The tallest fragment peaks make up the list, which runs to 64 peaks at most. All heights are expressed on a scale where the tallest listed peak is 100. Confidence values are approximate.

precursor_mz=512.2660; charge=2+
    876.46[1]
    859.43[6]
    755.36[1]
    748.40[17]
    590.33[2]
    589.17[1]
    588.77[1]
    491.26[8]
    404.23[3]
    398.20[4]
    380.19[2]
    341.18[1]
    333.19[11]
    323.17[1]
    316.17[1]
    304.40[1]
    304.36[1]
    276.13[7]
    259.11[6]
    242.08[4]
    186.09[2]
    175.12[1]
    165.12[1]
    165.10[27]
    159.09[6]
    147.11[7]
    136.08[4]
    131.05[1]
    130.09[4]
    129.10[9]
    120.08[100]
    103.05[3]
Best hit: FQGTVSAWK
ID confidence: 0.99
PTMs: none | Calculated mass: 1022.5185 Da | Mass error: -1.1 ppm | Intensity explained: 74% | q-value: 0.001
Interpreted peaks:
120.08  Imm-F
129.10  y1-H2O
130.09  y1-NH3
147.11  y1
159.09  Imm-W
259.11  b2-NH3
276.13  b2
316.17  y2-NH3
333.19  y2
404.23  y3
491.26  y4
590.33  y5
748.40  y7
876.46  y8

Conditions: The sample derives from Prorocentrum donghaiense. Recorded for this sample: material: cells (field phytoplankton); setting: coastal sea, dinoflagellate bloom area; extract: tryptic peptides, high-pH reversed-phase fraction. Enzyme: trypsin. The spectra come from Q Exactive HF, and fragmentation was by HCD.